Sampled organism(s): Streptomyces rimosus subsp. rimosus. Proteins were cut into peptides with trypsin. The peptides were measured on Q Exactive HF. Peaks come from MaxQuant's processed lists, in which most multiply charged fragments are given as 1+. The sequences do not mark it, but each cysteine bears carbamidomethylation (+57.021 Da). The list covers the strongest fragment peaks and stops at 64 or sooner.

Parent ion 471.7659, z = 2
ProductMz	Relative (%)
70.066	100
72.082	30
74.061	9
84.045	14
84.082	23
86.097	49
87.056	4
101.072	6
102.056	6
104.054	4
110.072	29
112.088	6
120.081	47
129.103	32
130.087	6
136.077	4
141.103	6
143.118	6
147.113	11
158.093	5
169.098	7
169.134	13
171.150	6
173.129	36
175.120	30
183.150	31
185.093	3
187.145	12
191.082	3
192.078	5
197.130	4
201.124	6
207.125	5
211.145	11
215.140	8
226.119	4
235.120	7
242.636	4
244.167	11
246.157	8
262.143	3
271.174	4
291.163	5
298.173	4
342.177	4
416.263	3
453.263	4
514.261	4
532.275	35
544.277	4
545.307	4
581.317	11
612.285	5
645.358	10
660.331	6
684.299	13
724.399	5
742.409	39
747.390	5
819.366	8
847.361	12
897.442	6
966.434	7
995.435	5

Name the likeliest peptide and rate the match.
  SIPISGGSPK (near certain, 99%)

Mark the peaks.
Imm-P 70.07
Imm-K-NH3 84.08
Imm-L/I 86.10
y1-H2O 129.10
y1-NH3 130.09
y1 147.11
a2 173.13
b2 201.12
y2 244.17
b3 298.17
y6-H2O 514.26
y6 532.28
y7 645.36
y8-H2O 724.40
y8 742.41